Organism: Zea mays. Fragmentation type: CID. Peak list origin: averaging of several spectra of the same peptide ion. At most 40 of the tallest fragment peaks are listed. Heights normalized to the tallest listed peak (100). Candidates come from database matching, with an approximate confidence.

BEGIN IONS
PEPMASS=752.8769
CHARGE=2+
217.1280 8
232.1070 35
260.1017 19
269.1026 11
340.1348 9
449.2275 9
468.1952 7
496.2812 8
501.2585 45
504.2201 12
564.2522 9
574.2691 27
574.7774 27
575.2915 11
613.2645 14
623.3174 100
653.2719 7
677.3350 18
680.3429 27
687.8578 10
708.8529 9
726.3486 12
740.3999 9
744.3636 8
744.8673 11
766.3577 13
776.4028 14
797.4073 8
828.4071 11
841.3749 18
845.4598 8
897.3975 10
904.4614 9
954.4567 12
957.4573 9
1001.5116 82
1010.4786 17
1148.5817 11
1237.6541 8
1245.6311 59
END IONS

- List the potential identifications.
  1) C(cam)VPFPQVLDSSQK	firm, 99%

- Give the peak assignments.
  623.3174: y11(2+)
1001.5116: y9
1245.6311: y11
501.2585: y9(2+)
232.1070: a2
260.1017: b2
677.3350: y6
776.4028: y7
504.2201: b4
1148.5817: y10
904.4614: y8
449.2275: y4
564.2522: y5

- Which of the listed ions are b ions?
  b2 and b4.

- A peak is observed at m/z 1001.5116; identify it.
  What appears at m/z 1001.5116 is y9, namely the last 9 residues (PQVLDSSQK), charge 1+.

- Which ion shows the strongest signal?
  It is y11(2+) at m/z 623.3174: the last 11 residues (PFPQVLDSSQK), charge 2+.